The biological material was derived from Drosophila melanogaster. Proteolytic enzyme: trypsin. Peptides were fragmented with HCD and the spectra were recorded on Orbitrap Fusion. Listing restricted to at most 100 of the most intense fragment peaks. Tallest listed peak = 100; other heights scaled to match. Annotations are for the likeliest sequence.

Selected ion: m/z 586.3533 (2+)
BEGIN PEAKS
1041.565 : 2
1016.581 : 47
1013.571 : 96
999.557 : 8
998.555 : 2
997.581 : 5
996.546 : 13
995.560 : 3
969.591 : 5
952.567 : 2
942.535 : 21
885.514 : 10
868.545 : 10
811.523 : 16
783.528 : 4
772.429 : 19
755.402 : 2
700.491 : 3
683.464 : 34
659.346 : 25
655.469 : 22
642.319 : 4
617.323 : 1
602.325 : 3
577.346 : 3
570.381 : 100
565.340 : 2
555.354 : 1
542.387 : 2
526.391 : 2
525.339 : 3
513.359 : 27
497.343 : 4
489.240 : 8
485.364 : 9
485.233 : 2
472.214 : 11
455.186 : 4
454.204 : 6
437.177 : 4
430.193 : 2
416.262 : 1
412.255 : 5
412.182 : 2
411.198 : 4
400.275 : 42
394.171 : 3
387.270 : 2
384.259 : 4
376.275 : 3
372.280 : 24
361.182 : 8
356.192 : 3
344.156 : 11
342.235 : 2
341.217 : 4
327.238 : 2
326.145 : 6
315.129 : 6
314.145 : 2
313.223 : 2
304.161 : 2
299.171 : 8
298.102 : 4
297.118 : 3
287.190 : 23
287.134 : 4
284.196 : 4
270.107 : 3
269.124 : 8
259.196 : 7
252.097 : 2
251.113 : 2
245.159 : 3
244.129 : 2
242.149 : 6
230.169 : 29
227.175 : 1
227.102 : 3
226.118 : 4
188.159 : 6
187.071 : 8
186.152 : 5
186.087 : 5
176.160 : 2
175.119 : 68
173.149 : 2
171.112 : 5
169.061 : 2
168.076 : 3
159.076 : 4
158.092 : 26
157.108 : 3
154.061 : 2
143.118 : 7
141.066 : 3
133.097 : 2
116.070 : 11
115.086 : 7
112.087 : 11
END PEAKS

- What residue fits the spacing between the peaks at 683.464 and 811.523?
  The spacing of 128.059 matches glutamine (Q), whose residue mass is 128.059.

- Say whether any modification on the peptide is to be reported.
  Yes, as follows: a TMT 6/10/11-plex tag on the N-terminus.

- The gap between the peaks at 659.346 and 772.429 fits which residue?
  For a gap of 113.083, the match is leucine or isoleucine (L/I), with residue mass 113.084.

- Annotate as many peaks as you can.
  {"112.087": "immonium R-NH3", "143.118": "internal IG-CO", "157.108": "y1-H2O+", "158.092": "y1-NH3+", "159.076": "internal GE-CO", "169.061": "internal GE-H2O", "171.112": "internal IG", "175.119": "y1+", "186.087": "internal QG", "187.071": "internal GE", "227.175": "internal LI", "230.169": "cleaved tag", "242.149": "internal IQ", "259.196": "a1+", "284.196": "internal LIG", "287.134": "y2-NH3+", "287.190": "b1+", "297.118": "internal QGE-H2O", "299.171": "internal GIQ", "304.161": "y2+", "315.129": "internal QGE", "344.156": "y3-NH3+", "356.192": "internal GIQG", "361.182": "y3+", "372.280": "a2+", "400.275": "b2+", "412.255": "internal IGIQ", "472.214": "y4-NH3+", "485.364": "a3+", "489.240": "y4+", "513.359": "b3+", "542.387": "a4+", "570.381": "b4+", "577.346": "p-H2O++", "602.325": "y5+", "642.319": "y6-NH3+", "655.469": "a5+", "659.346": "y6+", "683.464": "b5+", "755.402": "y7-NH3+", "772.429": "y7+", "783.528": "a6+", "811.523": "b6+", "868.545": "b7+", "885.514": "y8+", "969.591": "a8+", "997.581": "b8+"}

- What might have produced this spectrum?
  (+229.16)-GLIGIQGER
Certainty: secure
Alternatives: none found

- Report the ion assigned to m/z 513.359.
  That's b3+ at m/z 513.359, in other words the first 3 residues (GLI), charge 1+.